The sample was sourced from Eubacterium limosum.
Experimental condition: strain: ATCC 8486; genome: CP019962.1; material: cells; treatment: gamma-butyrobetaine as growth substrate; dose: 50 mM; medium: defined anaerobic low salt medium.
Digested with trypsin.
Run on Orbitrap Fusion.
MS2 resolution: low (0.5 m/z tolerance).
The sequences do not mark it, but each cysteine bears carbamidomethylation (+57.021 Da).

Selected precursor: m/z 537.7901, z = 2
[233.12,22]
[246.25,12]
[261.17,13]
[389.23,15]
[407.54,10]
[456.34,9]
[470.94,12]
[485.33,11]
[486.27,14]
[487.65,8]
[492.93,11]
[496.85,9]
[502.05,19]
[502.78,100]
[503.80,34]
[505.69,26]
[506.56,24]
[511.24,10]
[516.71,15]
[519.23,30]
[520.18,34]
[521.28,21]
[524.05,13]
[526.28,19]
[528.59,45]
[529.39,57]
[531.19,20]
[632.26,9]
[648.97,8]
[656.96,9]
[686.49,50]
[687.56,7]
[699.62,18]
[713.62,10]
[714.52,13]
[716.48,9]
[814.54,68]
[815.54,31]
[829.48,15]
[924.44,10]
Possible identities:
1) M[Oxidation]IQGGLNVAR	90%
PTMs: oxidation on M1
Precursor error: +0.4 ppm
Bond coverage: 3 of 9
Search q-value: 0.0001
Measured neutral mass: 1073.566 Da
Fragment matches: y2 (246.25); y7 (686.49); y8 (814.54); b2 (261.17); b3 (389.23); b8 (829.48); b5-H2O (485.33); b5-NH3 (486.27); a2 (233.12); precursor-H2O++ (528.59); y7 M+1 (687.56); y8 M+1 (815.54)